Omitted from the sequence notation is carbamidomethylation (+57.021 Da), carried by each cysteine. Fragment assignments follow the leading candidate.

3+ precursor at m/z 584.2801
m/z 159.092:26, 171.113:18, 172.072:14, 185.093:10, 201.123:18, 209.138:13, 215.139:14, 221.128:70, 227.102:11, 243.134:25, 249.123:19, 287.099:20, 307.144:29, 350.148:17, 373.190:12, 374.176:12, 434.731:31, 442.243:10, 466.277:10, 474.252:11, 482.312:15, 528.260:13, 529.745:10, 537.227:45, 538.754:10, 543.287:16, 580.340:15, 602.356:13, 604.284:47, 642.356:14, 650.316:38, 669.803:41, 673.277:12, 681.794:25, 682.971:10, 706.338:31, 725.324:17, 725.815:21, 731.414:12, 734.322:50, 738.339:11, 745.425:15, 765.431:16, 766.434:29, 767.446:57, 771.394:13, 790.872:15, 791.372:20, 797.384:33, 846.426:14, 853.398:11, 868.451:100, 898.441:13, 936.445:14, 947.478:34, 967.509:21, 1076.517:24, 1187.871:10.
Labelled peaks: y5 (602.356), y6 (731.414), y7 (846.426), y8 (947.478), y8^2 (474.252), y9 (1076.517), y9^2 (538.754), y10^2 (604.284), y11^2 (669.803), y12^2 (734.322), y13^2 (790.872), b2 (171.113), y12-18^2 (725.324), y12-17^2 (725.815), internal LEM (374.176), y13^2 isotope (791.372)
Possible identities:
* GLLEMMETDEKEGLR, 0.99
PTMs: none; Formula: C72H123N19O27S2; Monoisotopic mass: 1749.8277 Da; Precursor error: -5.3 ppm; Matched intensity: 28%; Bond coverage: 9 of 14
Probably co-isolated: TFSVWYVPEVTGTHK, charge 3, m/z 584.29; its peaks: b2 (249.123), y4 (442.243), y5 (543.287), y6 (642.356), y7 (771.394), y8 (868.451)

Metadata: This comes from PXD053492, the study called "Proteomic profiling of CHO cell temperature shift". organism=Cricetulus griseus. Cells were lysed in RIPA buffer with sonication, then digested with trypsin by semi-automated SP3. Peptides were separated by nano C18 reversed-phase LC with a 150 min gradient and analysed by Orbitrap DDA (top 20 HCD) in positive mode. The sample: strain: CHO-K1 (monoclonal antibody producing); material: cells; medium: SFM-II; treatment: temperature shift to 31 °C. Protein cleavage by trypsin. For these measurements the instrument was Orbitrap Eclipse and fragmentation was done by HCD.